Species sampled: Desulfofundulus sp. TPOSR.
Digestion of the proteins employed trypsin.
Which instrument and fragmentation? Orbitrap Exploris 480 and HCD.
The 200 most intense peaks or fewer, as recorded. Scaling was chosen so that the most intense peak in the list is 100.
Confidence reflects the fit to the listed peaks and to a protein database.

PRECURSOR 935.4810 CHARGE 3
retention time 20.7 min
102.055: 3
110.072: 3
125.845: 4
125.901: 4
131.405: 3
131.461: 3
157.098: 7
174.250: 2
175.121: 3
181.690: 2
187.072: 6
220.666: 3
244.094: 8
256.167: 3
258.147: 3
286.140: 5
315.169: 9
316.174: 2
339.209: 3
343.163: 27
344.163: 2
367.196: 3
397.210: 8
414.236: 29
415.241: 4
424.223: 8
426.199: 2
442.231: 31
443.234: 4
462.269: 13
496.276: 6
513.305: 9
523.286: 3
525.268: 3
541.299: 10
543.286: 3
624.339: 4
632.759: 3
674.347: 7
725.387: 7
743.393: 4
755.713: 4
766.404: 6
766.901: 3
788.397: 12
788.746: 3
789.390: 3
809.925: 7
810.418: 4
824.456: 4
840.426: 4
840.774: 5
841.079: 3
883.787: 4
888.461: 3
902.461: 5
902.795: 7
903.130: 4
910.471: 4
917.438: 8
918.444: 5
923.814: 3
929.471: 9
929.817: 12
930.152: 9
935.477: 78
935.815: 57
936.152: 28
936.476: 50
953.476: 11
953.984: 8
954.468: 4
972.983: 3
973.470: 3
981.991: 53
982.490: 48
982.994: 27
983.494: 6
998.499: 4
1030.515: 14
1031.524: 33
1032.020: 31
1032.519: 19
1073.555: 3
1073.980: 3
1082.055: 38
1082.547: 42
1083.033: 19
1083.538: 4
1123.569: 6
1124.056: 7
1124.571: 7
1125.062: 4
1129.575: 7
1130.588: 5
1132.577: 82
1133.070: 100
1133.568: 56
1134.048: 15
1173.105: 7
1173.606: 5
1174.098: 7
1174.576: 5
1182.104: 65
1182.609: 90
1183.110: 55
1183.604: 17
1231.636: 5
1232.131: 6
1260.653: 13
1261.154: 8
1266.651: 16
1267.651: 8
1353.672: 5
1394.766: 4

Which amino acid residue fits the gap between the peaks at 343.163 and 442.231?
Taking the difference yields 99.068, in agreement with valine (V), residue mass 99.068.

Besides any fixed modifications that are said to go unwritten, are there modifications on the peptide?
No.

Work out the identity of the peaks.
y1 +R: 175.12
y4 +SIS: 462.27
y6 +PD: 674.35
y7 +N: 788.40
y8 +E: 917.44
y9 +L: 1030.52
y10 +V: 1129.58
y11 +H: 1266.65
y12 +K: 1394.77
y13²⁺ +H: 766.40
y14²⁺ +S: 809.93
y17²⁺ +SAE: 953.48
y18²⁺ +G: 981.99
y19²⁺ +V: 1031.52
y20²⁺ +T: 1082.06
y21²⁺ +T: 1132.58
y22²⁺ +V: 1182.10
y23²⁺ +V: 1231.64
y26³⁺ +GEG: 902.46
b2 +VG: 157.10
b3 +E: 286.14
b4 +G: 343.16
b5 +V: 442.23
b6 +V: 541.30
b8 +TT: 743.39
y18-H2O²⁺: 972.98
y18-NH3²⁺: 973.47
y20-NH3²⁺: 1073.56
y21-H2O²⁺: 1123.57
y21-NH3²⁺: 1124.06
y22-H2O²⁺: 1173.11
b5-H2O: 424.22
b6-H2O: 523.29
b7-H2O: 624.34
b8-H2O: 725.39
b9-H2O: 824.46
a3: 258.15
a4: 315.17
a5: 414.24
a6: 513.31
precursor-H2O³⁺: 929.47
precursor³⁺: 935.48
internal GE: 187.07
internal EN: 244.09
internal GVV: 256.17
imm. E: 102.06
imm. H: 110.07
a4 M+1: 316.17
b4 M+1: 344.16
a5 M+1: 415.24
b5 M+1: 443.23
y13²⁺ M+1: 766.90
y26³⁺ M+1: 902.80
y26³⁺ M+2: 903.13
y8 M+1: 918.44
precursor³⁺ M+1: 935.82
precursor³⁺ M+2: 936.15
y17²⁺ M+1: 953.98
y18²⁺ M+1: 982.49
y18²⁺ M+2: 982.99
y18²⁺ M+3: 983.49
y19²⁺ M+1: 1032.02
y19²⁺ M+2: 1032.52
y20²⁺ M+1: 1082.55
y10 M+1: 1130.59
y21²⁺ M+1: 1133.07
y21²⁺ M+2: 1133.57
y22-H2O²⁺ M+1: 1173.61
y22-H2O²⁺ M+2: 1174.10
y22²⁺ M+1: 1182.61
y22²⁺ M+2: 1183.11
y22²⁺ M+3: 1183.60
y23²⁺ M+1: 1232.13
y11 M+1: 1267.65

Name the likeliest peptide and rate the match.
1. VGEGVVTTVGSAESHKHVLENPDSISR - 99%